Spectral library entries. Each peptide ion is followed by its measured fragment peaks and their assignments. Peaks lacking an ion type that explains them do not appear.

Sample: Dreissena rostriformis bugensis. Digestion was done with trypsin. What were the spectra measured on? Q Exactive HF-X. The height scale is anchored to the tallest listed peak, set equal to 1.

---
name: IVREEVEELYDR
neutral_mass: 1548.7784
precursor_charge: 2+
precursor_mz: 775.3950
data:
  1375.670: 0.451  # b11+
  1320.609: 0.123  # y10-NH3+
  1181.528: 0.202  # y9+
  1097.575: 0.186  # b9+
  984.500: 0.354  # b8+
  923.441: 0.213  # y7+
  855.452: 0.148  # b7+
  824.375: 0.118  # y6+
  766.886: 0.188  # parent-NH3++
  695.330: 0.126  # y5+
  660.805: 0.103  # y10-NH3++
  627.344: 0.119  # b5+
  566.293: 0.237  # y4+
  436.181: 0.109  # y3-NH3+
  273.119: 0.122  # y2-NH3+
  185.165: 0.238  # a2+
  175.119: 1.000  # y1+
  136.076: 0.293  # Imm-Y
How sure: secure, 99%

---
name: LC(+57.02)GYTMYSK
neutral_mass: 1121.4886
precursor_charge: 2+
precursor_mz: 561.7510
data:
  1009.406: 0.272  # y8+
  849.379: 0.591  # y7+
  629.296: 0.264  # y5+
  528.249: 0.191  # y4+
  397.207: 0.391  # y3+
  322.140: 0.262  # int. GYT
  274.122: 0.213  # b2+
  246.127: 0.197  # a2+
  234.145: 0.302  # y2+
  147.113: 0.564  # y1+
  136.075: 0.896  # Imm-Y
  133.043: 0.203  # Imm-C(cam)
  130.086: 0.288  # y1-NH3+
  129.102: 1.000  # y1-H2O+
How sure: secure, 99%

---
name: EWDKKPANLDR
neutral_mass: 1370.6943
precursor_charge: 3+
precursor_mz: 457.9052
data:
  813.463: 0.092  # y7+
  685.362: 1.000  # y6+
  588.311: 0.274  # y5+
  528.795: 0.126  # y9++
  517.274: 0.345  # y4+
  471.280: 0.090  # y8++
  451.901: 0.438  # parent-H2O+++
  407.233: 0.154  # y7++
  403.231: 0.210  # y3+
  343.185: 0.163  # y6++
  298.119: 0.133  # b2-H2O+
  290.146: 0.136  # y2+
  288.135: 0.134  # a2+
  175.119: 0.502  # y1+
  159.092: 0.192  # Imm-W
  102.055: 0.134  # a1+
How sure: secure, 99%

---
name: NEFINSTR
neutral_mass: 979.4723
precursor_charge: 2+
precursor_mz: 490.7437
data:
  866.435: 0.071  # y7+
  737.393: 1.000  # y6+
  720.371: 0.044  # y6-NH3+
  590.326: 0.758  # y5+
  573.302: 0.068  # y5-NH3+
  477.241: 0.730  # y4+
  460.216: 0.166  # y4-NH3+
  459.230: 0.043  # y4-H2O+
  391.161: 0.221  # b3+
  374.134: 0.052  # b3-NH3+
  363.199: 0.140  # y3+
  276.167: 0.060  # y2+
  261.159: 0.045  # int. FI
  259.140: 0.057  # y2-NH3+
  244.093: 0.398  # b2+
  233.165: 0.105  # int. FI-CO
  228.136: 0.041  # int. IN
  226.082: 0.244  # b2-H2O+
  216.098: 0.515  # a2+
  175.119: 0.165  # y1+
  158.092: 0.047  # y1-NH3+
  120.081: 0.293  # Imm-F
  102.055: 0.164  # Imm-E
How sure: secure, 99%